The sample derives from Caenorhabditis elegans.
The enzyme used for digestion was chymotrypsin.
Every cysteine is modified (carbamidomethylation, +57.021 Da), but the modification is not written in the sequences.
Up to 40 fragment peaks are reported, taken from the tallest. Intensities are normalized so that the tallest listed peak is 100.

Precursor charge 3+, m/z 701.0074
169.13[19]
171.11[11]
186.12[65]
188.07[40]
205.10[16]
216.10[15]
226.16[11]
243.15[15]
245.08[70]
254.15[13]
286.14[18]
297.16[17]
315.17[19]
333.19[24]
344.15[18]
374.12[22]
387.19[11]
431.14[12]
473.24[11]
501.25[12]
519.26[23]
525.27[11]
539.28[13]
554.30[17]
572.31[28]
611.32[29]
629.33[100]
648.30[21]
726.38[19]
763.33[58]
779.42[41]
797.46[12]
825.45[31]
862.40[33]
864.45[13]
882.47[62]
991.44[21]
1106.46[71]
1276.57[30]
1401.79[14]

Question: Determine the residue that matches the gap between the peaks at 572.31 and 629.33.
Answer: The gap equals 57.02 and corresponds to glycine (G), which has a residue mass of 57.02.

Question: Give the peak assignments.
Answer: 205.10: y1, 333.19: y2, 519.26: y4, 648.30: y5, 763.33: y6, 862.40: y7, 991.44: y8, 1106.46: y9, 1276.57: y11, 243.15: b2, 473.24: b4, 572.31: b5, 629.33: b6, 315.17: b6^2, 726.38: b7, 825.45: b8, 882.47: b9, 501.25: y4-H2O, 554.30: b5-H2O, 611.32: b6-H2O, 797.46: a8, 171.11: int GI, 186.12: int GK, 245.08: int DE, 254.15: int VGP, 286.14: int GID, 344.15: int DEV, 374.12: int DEE, 387.19: int ETVG, 431.14: int DEEG

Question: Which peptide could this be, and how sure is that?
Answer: NKETVGPVGIDEVDEEGKW (near certain)

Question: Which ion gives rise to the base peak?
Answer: m/z 629.33 is assigned as b6, that is, the first 6 residues (NKETVG), charge 1+.